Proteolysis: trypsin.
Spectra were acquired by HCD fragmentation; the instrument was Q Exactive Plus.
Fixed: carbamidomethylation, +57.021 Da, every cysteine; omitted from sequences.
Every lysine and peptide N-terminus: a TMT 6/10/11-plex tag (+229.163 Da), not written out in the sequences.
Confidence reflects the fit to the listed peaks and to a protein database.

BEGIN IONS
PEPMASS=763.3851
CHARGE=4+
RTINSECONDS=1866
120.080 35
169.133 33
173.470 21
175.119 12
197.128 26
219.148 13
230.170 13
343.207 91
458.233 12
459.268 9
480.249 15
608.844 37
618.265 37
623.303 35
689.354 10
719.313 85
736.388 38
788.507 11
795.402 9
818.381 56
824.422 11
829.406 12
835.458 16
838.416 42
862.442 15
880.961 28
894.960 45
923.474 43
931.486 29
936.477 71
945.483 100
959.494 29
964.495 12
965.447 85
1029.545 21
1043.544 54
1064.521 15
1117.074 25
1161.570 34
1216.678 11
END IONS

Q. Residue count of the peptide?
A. A total of 24 residues.

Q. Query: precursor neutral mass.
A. The value is 3049.511 Da, the product of (m/z − 1.00728) and 4.

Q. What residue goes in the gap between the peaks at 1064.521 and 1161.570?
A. The gap equals 97.049 and corresponds to proline (P), which has a residue mass of 97.053.

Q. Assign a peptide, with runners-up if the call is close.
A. MFDLVEEQRPNSLTPVFVTCDPAR (prob. 99%)

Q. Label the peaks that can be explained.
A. 120.080 is immonium F, 169.133 is PV-CO internal, 175.119 is y1, 197.128 is PV internal, 230.170 is tag ion, 343.207 is y3, 458.233 is y4, 618.265 is y5, 623.303 is b3, 689.354 is b9^2, 719.313 is y6, 736.388 is b4, 818.381 is y7, 829.406 is b12-H2O^2, 835.458 is b5, 838.416 is b12^2, 894.960 is b13^2, 936.477 is b14-H2O^2, 945.483 is b14^2, 964.495 is b6, 965.447 is y8, 1043.544 is b16^2, 1064.521 is y9, 1117.074 is b17^2, 1161.570 is y10

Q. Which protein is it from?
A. Cytochrome c oxidase-like protein (CTHT_0014210, G0S1N2, Chaetomium thermophilum), residues 165 to 188.